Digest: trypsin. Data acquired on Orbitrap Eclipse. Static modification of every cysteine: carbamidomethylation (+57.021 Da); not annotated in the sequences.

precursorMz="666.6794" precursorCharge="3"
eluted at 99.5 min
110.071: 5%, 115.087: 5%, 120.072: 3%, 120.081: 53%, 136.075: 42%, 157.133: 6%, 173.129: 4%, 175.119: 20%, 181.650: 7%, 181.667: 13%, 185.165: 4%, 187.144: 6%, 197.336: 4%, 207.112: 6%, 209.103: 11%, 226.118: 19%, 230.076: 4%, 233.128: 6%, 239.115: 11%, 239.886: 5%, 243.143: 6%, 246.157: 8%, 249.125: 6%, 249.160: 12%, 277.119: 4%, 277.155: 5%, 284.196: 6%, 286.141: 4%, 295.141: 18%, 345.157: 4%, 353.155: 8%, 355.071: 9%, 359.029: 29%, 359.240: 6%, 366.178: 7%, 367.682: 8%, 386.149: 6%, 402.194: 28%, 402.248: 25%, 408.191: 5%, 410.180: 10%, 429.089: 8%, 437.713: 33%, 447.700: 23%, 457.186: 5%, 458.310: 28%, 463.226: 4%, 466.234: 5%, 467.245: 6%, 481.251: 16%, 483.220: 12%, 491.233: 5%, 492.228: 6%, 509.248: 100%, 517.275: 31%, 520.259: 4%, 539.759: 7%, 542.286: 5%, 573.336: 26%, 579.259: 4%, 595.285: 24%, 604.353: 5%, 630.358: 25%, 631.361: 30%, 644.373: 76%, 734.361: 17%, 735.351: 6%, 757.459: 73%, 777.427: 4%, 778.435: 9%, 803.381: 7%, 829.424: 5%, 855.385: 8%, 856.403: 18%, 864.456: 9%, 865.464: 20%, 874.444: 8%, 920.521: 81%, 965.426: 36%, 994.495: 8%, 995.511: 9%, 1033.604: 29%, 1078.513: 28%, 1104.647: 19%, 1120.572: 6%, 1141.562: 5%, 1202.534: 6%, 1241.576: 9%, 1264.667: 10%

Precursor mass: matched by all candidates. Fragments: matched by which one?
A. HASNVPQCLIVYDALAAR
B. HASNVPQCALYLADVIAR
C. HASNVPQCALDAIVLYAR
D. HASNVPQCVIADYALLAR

The answer is HASNVPQCALYLADVIAR, option B. Compare the matched b and y ions: 11 for A, 22 for B, 16 for C and 11 for D.

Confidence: 99%
Peak assignments:
ion	m/z
y(1)	175.119
y(2)	246.157
y(3)	359.240
y(4)	458.310
y(5)	573.336
y(6)	644.373
y(7)	757.459
y(8)	920.521
y(9)	1033.604
y(10)	1104.647
y(11)	1264.667
b(2)	209.103
b(4)	410.180
b(5)	509.248
b(7)	734.361
b(7)²⁺	367.682
b(8)²⁺	447.700
b(9)	965.426
b(9)²⁺	483.220
b(10)	1078.513
b(10)²⁺	539.759
b(11)	1241.576
b(5)-H2O	491.233
b(5)-NH3	492.228
b(6)-NH3²⁺	295.141
a(5)	481.251
PQ internal	226.118
LY-CO internal	249.160
LY internal	277.155
VIA internal	284.196
ADV internal	286.141
CAL internal	345.157
PQC internal	386.149
PQCA internal	457.186
H immonium	110.071
Y immonium	136.075